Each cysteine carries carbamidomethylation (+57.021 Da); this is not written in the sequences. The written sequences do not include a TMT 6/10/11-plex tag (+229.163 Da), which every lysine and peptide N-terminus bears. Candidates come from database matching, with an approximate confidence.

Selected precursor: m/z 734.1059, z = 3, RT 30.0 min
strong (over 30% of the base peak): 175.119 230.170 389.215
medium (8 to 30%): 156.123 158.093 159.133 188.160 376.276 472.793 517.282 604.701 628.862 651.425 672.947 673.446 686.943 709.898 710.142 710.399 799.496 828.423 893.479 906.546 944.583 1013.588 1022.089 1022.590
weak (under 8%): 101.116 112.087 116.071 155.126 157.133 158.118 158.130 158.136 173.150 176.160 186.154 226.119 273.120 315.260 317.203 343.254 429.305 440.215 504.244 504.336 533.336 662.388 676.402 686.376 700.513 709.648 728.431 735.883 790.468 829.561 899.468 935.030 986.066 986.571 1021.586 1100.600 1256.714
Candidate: LKEDKAPQVDVDR
Posterior probability: 99%
PTMs: only the fixed ones; Elemental formula: C88[13C]12H169N22[15N]3O29; Bonds covered: 10 of 12; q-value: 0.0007; Observed mass: 2199.296 Da
Fragment matches:
175.119  y1
389.215  y3
504.244  y4
828.423  y7
899.468  y8
1256.714  y9
628.862  y9 2+
686.376  y10 2+
343.254  b1
700.513  b2
829.561  b3
944.583  b4
472.793  b4 2+
651.425  b5 2+
686.943  b6 2+
799.496  b8 2+
906.546  b10 2+
1013.588  b12 2+
158.093  y1-NH3
273.120  y2-NH3
315.260  a1
728.431  precursor-NH3 3+
226.119  PQ internal
429.305  KA internal
440.215  PQVD internal
112.087  R-NH3 immonium
230.170  whole tag

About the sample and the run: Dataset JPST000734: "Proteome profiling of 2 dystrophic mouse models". This one is from Mus musculus. Recorded for this sample: strain: C57BL/6 background; material: tibialis anterior muscle; health: mixed: healthy and Duchenne muscular dystrophy models; time: 16 weeks of age; multiplexed genotypes: wild type, mdx, mdx52 (3 mice each); fraction: IEF fraction 63. Digested with trypsin. Instrument: Q Exactive; fragmentation: HCD.